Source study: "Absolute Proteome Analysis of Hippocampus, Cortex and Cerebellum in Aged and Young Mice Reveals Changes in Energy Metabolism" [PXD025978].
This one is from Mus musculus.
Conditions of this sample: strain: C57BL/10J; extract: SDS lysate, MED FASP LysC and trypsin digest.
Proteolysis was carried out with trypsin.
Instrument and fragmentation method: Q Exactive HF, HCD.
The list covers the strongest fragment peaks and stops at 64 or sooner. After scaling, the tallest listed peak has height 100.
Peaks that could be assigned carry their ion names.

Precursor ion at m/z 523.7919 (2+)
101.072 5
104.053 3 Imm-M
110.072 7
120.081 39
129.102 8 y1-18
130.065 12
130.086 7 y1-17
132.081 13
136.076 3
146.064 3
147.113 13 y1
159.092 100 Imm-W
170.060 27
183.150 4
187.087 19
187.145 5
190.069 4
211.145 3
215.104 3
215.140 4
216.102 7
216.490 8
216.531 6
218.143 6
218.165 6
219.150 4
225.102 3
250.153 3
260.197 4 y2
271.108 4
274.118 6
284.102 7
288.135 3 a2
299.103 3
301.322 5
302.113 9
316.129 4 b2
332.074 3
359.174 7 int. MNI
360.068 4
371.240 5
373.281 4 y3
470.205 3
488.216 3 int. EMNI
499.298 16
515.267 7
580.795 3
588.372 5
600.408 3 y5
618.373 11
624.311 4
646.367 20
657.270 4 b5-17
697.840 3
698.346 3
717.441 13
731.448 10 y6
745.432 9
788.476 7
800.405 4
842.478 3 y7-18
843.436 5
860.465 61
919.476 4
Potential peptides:
#1 WEMNILIK (90%)
PTMs: none
Theoretical neutral mass: 1045.5630 Da
Explained intensity: 30%
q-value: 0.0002
Neutral mass: 1045.569 Da
Residues the ladder does not order: W1-E2, N4-I5